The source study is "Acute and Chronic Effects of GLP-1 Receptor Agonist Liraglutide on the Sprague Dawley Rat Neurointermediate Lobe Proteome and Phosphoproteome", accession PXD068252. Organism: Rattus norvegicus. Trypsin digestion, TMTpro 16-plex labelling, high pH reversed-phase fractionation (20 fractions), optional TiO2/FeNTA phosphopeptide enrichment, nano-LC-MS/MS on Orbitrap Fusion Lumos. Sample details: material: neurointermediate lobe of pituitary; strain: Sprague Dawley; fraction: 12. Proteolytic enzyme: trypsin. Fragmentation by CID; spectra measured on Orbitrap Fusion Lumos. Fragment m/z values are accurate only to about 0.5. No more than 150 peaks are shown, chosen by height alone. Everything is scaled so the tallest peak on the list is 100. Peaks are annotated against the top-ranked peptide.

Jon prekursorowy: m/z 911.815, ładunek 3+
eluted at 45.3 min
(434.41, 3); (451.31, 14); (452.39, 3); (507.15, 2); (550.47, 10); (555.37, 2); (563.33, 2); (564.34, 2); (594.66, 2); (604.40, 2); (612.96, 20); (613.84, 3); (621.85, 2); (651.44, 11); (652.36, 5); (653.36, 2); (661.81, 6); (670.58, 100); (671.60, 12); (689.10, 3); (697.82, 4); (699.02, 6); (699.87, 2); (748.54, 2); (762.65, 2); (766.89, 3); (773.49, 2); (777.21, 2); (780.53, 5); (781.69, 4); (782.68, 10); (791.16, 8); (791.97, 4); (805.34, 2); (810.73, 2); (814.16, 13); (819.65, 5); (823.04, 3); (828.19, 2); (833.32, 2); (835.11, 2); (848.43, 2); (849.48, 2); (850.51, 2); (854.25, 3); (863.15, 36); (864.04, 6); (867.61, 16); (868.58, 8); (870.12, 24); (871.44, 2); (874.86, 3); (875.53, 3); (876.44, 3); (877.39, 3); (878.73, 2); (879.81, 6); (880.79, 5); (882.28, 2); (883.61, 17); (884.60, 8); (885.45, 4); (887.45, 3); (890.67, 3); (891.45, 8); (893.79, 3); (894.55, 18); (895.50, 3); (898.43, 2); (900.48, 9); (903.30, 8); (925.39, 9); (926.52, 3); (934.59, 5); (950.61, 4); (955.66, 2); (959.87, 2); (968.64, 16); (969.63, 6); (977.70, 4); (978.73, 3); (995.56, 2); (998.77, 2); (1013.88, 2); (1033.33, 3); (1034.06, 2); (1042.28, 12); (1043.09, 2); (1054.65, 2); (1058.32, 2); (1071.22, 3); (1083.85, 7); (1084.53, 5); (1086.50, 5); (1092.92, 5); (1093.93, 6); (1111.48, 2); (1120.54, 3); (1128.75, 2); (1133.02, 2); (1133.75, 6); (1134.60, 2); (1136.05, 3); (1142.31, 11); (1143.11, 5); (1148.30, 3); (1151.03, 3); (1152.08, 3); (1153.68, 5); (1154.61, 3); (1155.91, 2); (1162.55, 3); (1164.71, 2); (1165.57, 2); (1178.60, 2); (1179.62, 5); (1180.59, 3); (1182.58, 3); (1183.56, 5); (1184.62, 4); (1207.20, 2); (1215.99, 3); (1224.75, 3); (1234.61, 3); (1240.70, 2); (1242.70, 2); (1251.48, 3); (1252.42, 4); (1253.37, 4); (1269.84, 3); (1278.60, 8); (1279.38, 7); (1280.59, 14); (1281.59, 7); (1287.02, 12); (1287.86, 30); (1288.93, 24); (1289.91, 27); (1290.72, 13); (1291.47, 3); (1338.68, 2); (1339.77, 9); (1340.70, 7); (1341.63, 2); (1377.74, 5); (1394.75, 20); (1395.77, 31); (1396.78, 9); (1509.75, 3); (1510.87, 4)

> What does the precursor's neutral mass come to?
The m/z less the proton mass (1.00728), all multiplied by 3, is 2732.423 Da.

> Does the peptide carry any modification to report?
Affirmative: a TMTpro tag on the N-terminus, a TMTpro tag on K3 and a TMTpro tag on K17.

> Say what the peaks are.
670.58  b6(2+)
870.12  y14(2+)
612.96  b5(2+)
1394.75  y11
883.61  b11(2+)
867.61  y5
968.64  y6
451.31  y1
1042.28  b14(2+)
651.44  y3
1142.31  b16(2+)
550.47  y2
1339.77  b6
791.16  b9(2+)
868.58  y5 13C
1340.70  b6 13C
969.63  y6 13C
652.36  y3 13C
780.53  y4
1153.68  y8
950.61  y6-H2O
452.39  y1 13C
1509.75  y12
1154.61  y8 13C
1224.75  b5
1240.70  y9
563.33  b2

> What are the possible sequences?
[+304.2071]-EEK[+304.2071]NDDGPSGQTSETVK[+304.2071] 99%